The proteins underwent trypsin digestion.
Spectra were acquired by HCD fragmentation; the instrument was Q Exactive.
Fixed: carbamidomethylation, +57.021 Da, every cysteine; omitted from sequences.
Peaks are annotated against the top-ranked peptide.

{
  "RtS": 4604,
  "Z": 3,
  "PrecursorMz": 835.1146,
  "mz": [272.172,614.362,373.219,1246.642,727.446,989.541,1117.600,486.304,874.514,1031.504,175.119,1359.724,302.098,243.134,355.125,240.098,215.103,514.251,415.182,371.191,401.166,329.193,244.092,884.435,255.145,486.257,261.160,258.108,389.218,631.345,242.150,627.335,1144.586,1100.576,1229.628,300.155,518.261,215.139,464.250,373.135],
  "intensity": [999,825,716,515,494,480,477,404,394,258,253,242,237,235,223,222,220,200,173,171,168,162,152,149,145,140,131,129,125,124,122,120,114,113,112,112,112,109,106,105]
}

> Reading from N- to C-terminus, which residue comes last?
Arginine, written R.

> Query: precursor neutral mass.
It is 2502.322 Da, since (m/z − 1.00728) × 3 gives that value.

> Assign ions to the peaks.
- 175.12: y1
- 215.10: b2
- 215.14: int(LT)
- 240.10: int(EQ-H2O)
- 242.15: int(IQ)
- 243.13: int(LE)
- 244.09: int(QD)
- 255.15: y2-NH3
- 258.11: int(EQ)
- 261.16: int(FL)
- 272.17: y2
- 300.16: int(EGI)
- 302.10: int(DEG)
- 355.13: int(EQD-H2O)
- 371.19: int(LEQ)
- 373.14: int(EQD)
- 373.22: y3
- 389.22: int(QFL)
- 401.17: b4
- 415.18: int(DEGI)
- 486.26: a5
- 486.30: y4
- 514.25: b5
- 518.26: int(LEQF)
- 614.36: y5
- 627.34: b6
- 727.45: y6
- 874.51: y7
- 884.44: b8
- 989.54: y8
- 1031.50: b9
- 1100.58: y9-NH3
- 1117.60: y9
- 1144.59: b10
- 1246.64: y10
- 1359.72: y11

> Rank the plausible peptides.
VDEGILEQFLIEQDFIQLTPR
Confidence: strong, 90%

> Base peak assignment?
What appears at m/z 272.172 is y2, namely the last 2 residues (PR), charge 1+.

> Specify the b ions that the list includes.
b2, b4, b5, b6, b8, b9 and b10.

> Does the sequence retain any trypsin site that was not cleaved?
Zero.

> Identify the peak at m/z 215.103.
m/z: 215.103 | Ion: b2 | Description: the first 2 residues (VD), charge 1+